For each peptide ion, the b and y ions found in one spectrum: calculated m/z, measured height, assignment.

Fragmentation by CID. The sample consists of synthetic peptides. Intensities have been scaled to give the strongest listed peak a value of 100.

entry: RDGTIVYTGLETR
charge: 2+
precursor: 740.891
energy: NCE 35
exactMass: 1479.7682
data:
  272.135: 15  # b2
  276.167: 60  # y2
  329.157: 2  # b3
  403.214: 1  # b7(2+)
  405.209: 2  # y3
  420.217: 1  # y7(2+)
  430.204: 3  # b4
  482.248: 2  # b9(2+)
  518.293: 2  # y4
  526.293: 3  # y9(2+)
  538.790: 1  # b10(2+)
  543.289: 7  # b5
  575.315: 6  # y5
  603.312: 2  # b11(2+)
  605.327: 1  # y11(2+)
  642.357: 20  # b6
  653.836: 2  # b12(2+)
  676.362: 16  # y6
  805.420: 14  # b7
  839.426: 13  # y7
  906.468: 8  # b8
  938.494: 13  # y8
  963.489: 12  # b9
  1051.578: 8  # y9
  1076.573: 15  # b10
  1152.626: 3  # y10
  1205.616: 100  # b11
  1209.647: 35  # y11
  1306.664: 13  # b12
  1324.674: 14  # y12

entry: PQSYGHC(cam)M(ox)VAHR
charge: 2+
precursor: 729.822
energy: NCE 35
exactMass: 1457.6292
data:
  226.119: 4  # b2
  312.178: 8  # y2
  383.215: 14  # y3
  533.235: 2  # b5
  574.237: 6  # b10(2+)
  617.266: 20  # y10(2+)
  629.319: 3  # y5
  642.766: 2  # b11(2+)
  670.294: 20  # b6
  681.296: 100  # y11(2+)
  789.349: 5  # y6
  830.325: 5  # b7
  977.360: 4  # b8
  983.430: 17  # y8
  1076.429: 11  # b9
  1146.493: 9  # y9
  1147.466: 9  # b10
  1233.525: 18  # y10
  1284.525: 4  # b11

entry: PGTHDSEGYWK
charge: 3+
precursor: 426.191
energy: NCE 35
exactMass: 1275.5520
data:
  147.113: 9  # y1
  155.081: 4  # b2
  167.100: 1  # y2(2+)
  197.098: 28  # b4(2+)
  254.611: 98  # b5(2+)
  256.129: 2  # b3
  277.142: 3  # y4(2+)
  298.127: 55  # b6(2+)
  333.192: 14  # y2
  341.663: 8  # y5(2+)
  362.648: 50  # b7(2+)
  385.179: 4  # y6(2+)
  391.159: 13  # b8(2+)
  393.188: 19  # b4
  442.693: 3  # y7(2+)
  472.691: 7  # b9(2+)
  496.255: 12  # y3
  508.215: 12  # b5
  511.222: 12  # y8(2+)
  553.277: 78  # y4
  561.746: 16  # y9(2+)
  565.731: 21  # b10(2+)
  590.257: 100  # y10(2+)
  595.247: 4  # b6
  682.320: 43  # y5
  724.290: 2  # b7
  769.352: 37  # y6
  781.311: 3  # b8
  884.378: 13  # y7
  944.374: 20  # b9
  1021.437: 1  # y8

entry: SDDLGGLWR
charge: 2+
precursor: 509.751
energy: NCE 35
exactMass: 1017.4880
data:
  175.119: 6  # y1
  203.066: 8  # b2
  266.156: 1  # y4(2+)
  318.093: 31  # b3
  351.208: 1  # y6(2+)
  361.198: 21  # y2
  408.722: 4  # y7(2+)
  431.177: 30  # b4
  466.235: 2  # y8(2+)
  474.282: 6  # y3
  488.199: 16  # b5
  531.304: 24  # y4
  545.220: 3  # b6
  588.325: 100  # y5
  658.304: 12  # b7
  701.409: 17  # y6
  816.436: 28  # y7
  844.384: 7  # b8
  931.463: 1  # y8

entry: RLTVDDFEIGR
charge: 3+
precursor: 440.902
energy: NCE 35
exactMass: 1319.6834
data:
  173.116: 2  # y3(2+)
  175.119: 4  # y1
  186.124: 3  # b3(2+)
  232.140: 47  # y2
  237.637: 8  # y4(2+)
  270.192: 3  # b2
  293.171: 4  # b5(2+)
  311.171: 23  # y5(2+)
  345.224: 98  # y3
  350.685: 11  # b6(2+)
  368.685: 10  # y6(2+)
  371.240: 4  # b3
  424.219: 94  # b7(2+)
  426.198: 9  # y7(2+)
  470.309: 17  # b4
  474.267: 100  # y4
  488.740: 76  # b8(2+)
  526.256: 1  # y9(2+)
  545.282: 62  # b9(2+)
  573.793: 9  # b10(2+)
  582.798: 1  # y10(2+)
  585.336: 12  # b5
  621.336: 12  # y5
  700.362: 45  # b6
  736.362: 3  # y6
  847.431: 13  # b7
  851.389: 2  # y7
  976.473: 10  # b8
  1051.505: 1  # y9

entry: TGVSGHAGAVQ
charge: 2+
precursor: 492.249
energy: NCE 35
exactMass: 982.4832
data:
  147.076: 14  # y1
  159.076: 3  # b2
  246.145: 11  # y2
  258.145: 10  # b3
  291.653: 1  # y6(2+)
  317.182: 2  # y3
  320.164: 1  # y7(2+)
  345.177: 4  # b4
  363.680: 1  # y8(2+)
  369.680: 1  # b9(2+)
  374.203: 2  # y4
  402.198: 1  # b5
  413.214: 18  # y9(2+)
  419.214: 5  # b10(2+)
  441.725: 2  # y10(2+)
  445.241: 3  # y5
  539.257: 3  # b6
  582.299: 1  # y6
  610.294: 3  # b7
  639.321: 13  # y7
  667.316: 4  # b8
  726.353: 49  # y8
  738.353: 23  # b9
  825.421: 6  # y9
  837.421: 100  # b10
  882.443: 1  # y10

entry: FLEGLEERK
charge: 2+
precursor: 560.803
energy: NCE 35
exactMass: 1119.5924
data:
  261.160: 39  # b2
  281.153: 1  # y4(2+)
  303.214: 25  # y2
  366.206: 10  # y6(2+)
  390.202: 15  # b3
  430.727: 64  # y7(2+)
  432.257: 33  # y3
  447.224: 36  # b4
  487.269: 26  # y8(2+)
  487.751: 21  # b8(2+)
  674.383: 11  # y5
  689.350: 11  # b6
  731.405: 80  # y6
  818.393: 9  # b7
  860.447: 100  # y7
  973.531: 21  # y8
  974.494: 21  # b8

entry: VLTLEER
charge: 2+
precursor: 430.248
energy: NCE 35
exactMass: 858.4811
data:
  175.119: 3  # y1
  213.160: 31  # b2
  304.162: 4  # y2
  314.207: 7  # b3
  324.172: 3  # y5(2+)
  380.714: 1  # y6(2+)
  433.204: 1  # y3
  546.288: 11  # y4
  556.334: 2  # b5
  647.336: 100  # y5
  685.377: 1  # b6
  760.420: 3  # y6

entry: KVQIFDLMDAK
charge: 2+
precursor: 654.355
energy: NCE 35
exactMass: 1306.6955
data:
  218.150: 31  # y2
  228.171: 11  # b2
  333.177: 11  # y3
  356.229: 5  # b3
  366.208: 1  # b6(2+)
  420.202: 1  # y7(2+)
  464.217: 9  # y4
  469.313: 17  # b4
  476.744: 1  # y8(2+)
  488.270: 3  # b8(2+)
  540.773: 2  # y9(2+)
  545.784: 2  # b9(2+)
  577.301: 67  # y5
  590.308: 8  # y10(2+)
  616.382: 11  # b5
  692.328: 25  # y6
  731.409: 56  # b6
  839.397: 62  # y7
  844.493: 7  # b7
  952.481: 48  # y8
  975.533: 17  # b8
  1080.539: 70  # y9
  1090.560: 100  # b9
  1161.597: 22  # b10
  1179.608: 74  # y10